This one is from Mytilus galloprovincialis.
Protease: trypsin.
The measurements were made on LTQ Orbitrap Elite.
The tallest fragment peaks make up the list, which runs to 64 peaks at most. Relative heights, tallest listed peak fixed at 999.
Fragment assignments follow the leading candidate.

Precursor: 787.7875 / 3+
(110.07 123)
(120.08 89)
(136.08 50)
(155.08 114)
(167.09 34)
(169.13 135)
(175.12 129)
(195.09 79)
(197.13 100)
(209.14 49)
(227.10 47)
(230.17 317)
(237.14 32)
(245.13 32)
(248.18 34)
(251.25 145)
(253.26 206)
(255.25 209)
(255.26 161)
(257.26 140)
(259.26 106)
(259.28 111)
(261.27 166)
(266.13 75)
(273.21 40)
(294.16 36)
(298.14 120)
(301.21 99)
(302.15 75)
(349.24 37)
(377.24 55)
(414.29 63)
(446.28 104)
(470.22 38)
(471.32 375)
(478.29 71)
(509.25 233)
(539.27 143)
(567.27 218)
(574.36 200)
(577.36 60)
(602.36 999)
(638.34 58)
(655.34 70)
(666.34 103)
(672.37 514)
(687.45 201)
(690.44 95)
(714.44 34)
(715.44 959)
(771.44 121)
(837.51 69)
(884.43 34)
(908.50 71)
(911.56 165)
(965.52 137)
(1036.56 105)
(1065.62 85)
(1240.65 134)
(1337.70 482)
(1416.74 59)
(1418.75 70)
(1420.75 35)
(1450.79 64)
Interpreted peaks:
175.12: y1
446.28: y4
672.37: y6
771.44: y7
908.50: y8
965.52: y9
1036.56: y10
1240.65: y12
1337.70: y13
1450.79: y14
301.21: b1
414.29: b2
471.32: b3
602.36: b4
715.44: b5
911.56: b7
245.13: y2-NH3
655.34: y6-NH3
273.21: a1
574.36: a4
687.45: a5
155.08: int. PG
167.09: int. GH-CO
169.13: int. PV-CO
195.09: int. GH
197.13: int. PV
209.14: int. HV-CO
227.10: int. PE
237.14: int. HV
266.13: int. AGH
294.16: int. GHV
298.14: int. PEA
302.15: int. PGF
567.27: int. PGFAGH
110.07: imm(H)
120.08: imm(F)
230.17: cleaved tag
Proposed peptide: (tmt)-ALGMIPVLPGFAGHVPEALSR - 0.99
Explained intensity: 72%
Bond coverage: 15 of 20
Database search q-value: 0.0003